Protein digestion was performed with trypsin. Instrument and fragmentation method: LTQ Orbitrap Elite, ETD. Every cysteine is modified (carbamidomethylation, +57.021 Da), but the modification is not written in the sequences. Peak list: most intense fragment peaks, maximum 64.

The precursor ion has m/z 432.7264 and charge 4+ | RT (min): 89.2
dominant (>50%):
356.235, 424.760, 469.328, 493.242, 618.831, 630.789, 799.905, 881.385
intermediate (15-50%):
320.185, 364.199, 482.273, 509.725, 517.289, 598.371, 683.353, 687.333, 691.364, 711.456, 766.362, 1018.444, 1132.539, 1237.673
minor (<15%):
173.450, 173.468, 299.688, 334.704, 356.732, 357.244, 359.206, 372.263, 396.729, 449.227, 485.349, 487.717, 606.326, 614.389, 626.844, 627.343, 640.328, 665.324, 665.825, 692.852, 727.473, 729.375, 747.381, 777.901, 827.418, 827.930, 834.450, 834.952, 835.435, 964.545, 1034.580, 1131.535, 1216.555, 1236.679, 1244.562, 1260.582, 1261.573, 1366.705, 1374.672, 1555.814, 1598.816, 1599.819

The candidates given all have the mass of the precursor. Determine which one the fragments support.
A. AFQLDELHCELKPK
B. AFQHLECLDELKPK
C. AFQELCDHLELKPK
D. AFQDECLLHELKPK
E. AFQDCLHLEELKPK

Answer: C (AFQELCDHLELKPK). Ion types: c and z; matched: 14 for A, 13 for B, 22 for C, 15 for D and 13 for E.

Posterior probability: 99%
Identified fragments: 299.688 [z5²⁺], 364.199 [c3], 372.263 [y3], 424.760 [z7²⁺], 469.328 [z4], 482.273 [z8²⁺], 485.349 [y4], 493.242 [c4], 509.725 [c8²⁺], 598.371 [z5], 606.326 [c5], 614.389 [y5], 618.831 [z10²⁺], 630.789 [c10²⁺], 683.353 [z11²⁺], 687.333 [c11²⁺], 711.456 [z6], 727.473 [y6], 747.381 [z12²⁺], 766.362 [c6], 799.905 [c13²⁺], 881.385 [c7], 964.545 [z8+H], 1018.444 [c8], 1131.535 [c9], 1132.539 [c9 M+1], 1260.582 [c10], 1366.705 [z11+H], 1598.816 [c13]